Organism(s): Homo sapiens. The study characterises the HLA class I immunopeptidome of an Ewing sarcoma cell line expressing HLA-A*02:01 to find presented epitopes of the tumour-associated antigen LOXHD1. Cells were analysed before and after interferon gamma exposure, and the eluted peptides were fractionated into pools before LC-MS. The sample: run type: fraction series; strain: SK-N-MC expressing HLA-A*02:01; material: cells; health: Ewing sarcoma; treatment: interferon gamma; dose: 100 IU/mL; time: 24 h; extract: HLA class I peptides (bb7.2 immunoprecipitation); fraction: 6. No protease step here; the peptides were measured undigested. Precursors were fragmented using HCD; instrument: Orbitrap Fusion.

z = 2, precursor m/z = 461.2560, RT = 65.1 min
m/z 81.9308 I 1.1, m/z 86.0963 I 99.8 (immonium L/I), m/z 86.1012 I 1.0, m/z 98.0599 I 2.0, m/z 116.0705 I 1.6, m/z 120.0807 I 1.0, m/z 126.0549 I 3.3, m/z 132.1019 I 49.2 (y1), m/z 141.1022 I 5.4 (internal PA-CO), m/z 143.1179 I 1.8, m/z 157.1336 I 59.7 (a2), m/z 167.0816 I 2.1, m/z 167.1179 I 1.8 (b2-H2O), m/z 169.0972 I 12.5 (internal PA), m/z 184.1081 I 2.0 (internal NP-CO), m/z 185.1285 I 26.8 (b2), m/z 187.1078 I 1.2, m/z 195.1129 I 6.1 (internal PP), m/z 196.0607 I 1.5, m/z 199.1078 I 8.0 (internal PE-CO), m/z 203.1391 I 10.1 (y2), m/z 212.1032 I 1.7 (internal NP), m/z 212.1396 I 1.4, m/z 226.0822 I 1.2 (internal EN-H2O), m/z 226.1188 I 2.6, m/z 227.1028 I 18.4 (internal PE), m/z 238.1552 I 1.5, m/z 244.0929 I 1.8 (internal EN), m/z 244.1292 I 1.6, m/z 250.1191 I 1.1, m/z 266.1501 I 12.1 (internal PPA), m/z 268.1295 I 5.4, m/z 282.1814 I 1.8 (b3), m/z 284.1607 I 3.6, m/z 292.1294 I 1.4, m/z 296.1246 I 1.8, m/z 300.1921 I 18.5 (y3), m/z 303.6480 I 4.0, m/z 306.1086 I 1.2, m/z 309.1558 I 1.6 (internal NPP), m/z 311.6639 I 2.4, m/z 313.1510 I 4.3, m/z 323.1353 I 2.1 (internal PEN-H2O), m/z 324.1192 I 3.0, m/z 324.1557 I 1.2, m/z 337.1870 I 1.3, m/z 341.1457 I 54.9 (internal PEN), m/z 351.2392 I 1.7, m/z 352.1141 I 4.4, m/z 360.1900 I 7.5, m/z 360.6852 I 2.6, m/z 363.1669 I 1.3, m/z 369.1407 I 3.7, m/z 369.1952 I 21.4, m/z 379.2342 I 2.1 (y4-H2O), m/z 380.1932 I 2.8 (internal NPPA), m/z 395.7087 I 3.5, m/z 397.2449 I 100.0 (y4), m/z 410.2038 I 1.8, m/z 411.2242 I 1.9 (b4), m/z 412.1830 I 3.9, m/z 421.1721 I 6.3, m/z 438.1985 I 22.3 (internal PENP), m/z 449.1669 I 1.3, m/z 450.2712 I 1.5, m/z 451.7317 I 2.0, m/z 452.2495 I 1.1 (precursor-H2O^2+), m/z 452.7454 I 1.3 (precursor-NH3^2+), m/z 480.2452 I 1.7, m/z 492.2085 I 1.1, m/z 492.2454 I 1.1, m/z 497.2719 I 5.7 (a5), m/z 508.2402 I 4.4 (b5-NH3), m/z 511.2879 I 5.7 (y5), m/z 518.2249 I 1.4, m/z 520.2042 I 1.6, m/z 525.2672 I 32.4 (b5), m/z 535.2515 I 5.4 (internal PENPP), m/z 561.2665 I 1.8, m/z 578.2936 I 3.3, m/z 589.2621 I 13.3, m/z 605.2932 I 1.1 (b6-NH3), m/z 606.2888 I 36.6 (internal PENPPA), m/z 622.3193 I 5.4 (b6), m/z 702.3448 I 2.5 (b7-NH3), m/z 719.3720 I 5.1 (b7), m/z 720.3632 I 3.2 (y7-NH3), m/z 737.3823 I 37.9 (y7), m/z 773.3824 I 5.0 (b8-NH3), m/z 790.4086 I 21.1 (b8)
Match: ALPENPPAI (0.99)
Chemical formula: C42H68N10O13
Monoisotopic mass: 920.4967 Da
Error: +0.8 ppm
Share of listed intensity explained: 83%
Backbone bonds with an ion: 7 of 8
Protein match: ATP synthase peripheral stalk subunit d, mitochondrial (ATP5PD, O75947)
Species: Homo sapiens
Residues whose order the peaks leave open: A1-L2